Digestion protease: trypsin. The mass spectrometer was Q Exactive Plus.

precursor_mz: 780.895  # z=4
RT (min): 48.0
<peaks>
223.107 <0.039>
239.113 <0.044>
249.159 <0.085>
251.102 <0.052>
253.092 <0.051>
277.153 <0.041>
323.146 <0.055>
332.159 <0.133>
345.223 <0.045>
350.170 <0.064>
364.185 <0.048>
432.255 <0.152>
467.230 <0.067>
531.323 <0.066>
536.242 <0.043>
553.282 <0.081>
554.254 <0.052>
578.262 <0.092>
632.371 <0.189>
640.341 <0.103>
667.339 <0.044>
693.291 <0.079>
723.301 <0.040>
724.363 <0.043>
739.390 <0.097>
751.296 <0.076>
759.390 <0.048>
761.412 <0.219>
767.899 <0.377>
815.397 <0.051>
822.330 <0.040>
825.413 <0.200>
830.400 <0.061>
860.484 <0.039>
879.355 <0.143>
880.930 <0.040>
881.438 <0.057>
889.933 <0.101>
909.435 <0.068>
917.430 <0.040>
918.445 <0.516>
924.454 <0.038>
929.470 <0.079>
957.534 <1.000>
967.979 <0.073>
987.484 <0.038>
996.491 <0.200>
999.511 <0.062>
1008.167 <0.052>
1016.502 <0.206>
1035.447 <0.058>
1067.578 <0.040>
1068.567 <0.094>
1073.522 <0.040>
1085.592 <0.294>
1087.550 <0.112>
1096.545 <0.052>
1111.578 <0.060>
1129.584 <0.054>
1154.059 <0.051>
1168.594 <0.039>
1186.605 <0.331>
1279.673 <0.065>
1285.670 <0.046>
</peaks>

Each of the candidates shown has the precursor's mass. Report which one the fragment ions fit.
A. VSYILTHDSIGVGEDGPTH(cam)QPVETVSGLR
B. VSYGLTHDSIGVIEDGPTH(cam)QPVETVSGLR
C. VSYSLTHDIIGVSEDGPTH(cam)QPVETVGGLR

Final answer: A, VSYILTHDSIGVGEDGPTH(cam)QPVETVSGLR.

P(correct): 90%
Assignments:
internal-SY-CO 223.11
internal-TH 239.11
internal-YI-CO 249.16
internal-SY 251.10
internal-HD 253.09
internal-YI 277.15
internal-H(cam)Q 323.15
b3-H2O 332.16
y3 345.22
b3 350.17
internal-SYI 364.19
y4 432.26
y5 531.32
y6 632.37
y11²⁺ 640.34
y13²⁺ 739.39
y14-NH3²⁺ 759.39
y7 761.41
y14²⁺ 767.90
y23³⁺ 815.40
y15²⁺ 825.41
b23³⁺ 830.40
y8 860.48
y16-H2O²⁺ 880.93
y16-H2O²⁺ iso1 881.44
y16²⁺ 889.93
y17-H2O²⁺ 909.44
y17²⁺ 918.45
b8 929.47
y9 957.53
y18²⁺ 967.98
y19-H2O²⁺ 987.48
y19²⁺ 996.49
b9 1016.50
y10-H2O 1067.58
y10-NH3 1068.57
y10 1085.59
y21-H2O²⁺ 1087.55
y21²⁺ 1096.55
b10-H2O 1111.58
b10 1129.58
y22²⁺ 1154.06
b11-H2O 1168.59
b11 1186.61
y11 1279.67
b12 1285.67